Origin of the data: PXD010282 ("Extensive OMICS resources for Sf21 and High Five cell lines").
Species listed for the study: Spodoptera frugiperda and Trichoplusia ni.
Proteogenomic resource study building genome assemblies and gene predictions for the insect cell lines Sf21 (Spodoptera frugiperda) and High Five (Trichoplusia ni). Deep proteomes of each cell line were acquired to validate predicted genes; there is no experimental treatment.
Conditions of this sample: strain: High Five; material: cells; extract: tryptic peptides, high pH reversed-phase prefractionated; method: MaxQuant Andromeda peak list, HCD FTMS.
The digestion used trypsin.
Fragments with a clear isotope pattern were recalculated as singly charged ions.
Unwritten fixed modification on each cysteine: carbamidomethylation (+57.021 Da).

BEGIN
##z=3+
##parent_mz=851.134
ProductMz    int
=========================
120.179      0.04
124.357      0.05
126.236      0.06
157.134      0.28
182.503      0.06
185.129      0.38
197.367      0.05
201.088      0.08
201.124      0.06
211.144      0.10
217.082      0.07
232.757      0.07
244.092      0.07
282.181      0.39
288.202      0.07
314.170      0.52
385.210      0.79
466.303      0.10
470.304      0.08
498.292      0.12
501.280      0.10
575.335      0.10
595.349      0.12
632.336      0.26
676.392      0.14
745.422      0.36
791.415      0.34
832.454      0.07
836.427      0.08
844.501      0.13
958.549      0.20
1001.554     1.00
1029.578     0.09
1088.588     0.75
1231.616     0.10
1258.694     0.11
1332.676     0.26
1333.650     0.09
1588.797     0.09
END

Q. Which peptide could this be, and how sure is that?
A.
- ALEAIPLALAENSGLSPIDTLSEVK (0.99)

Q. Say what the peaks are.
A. 157.134 a2 | 185.129 b2 | 201.088 EA internal | 201.124 LS internal | 211.144 IP internal | 217.082 DT internal | 244.092 EN internal | 282.181 AIP internal | 314.170 b3 | 385.210 b4 | 466.303 PLALA internal | 498.292 b5 | 501.280 y9 2+ | 575.335 y5 | 595.349 b6 | 676.392 y6 | 791.415 y7 | 1001.554 y9 | 1088.588 y10 | 1258.694 y12 | 1588.797 y15

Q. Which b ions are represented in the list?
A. b2, b3, b4, b5 and b6.

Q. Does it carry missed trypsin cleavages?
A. None present.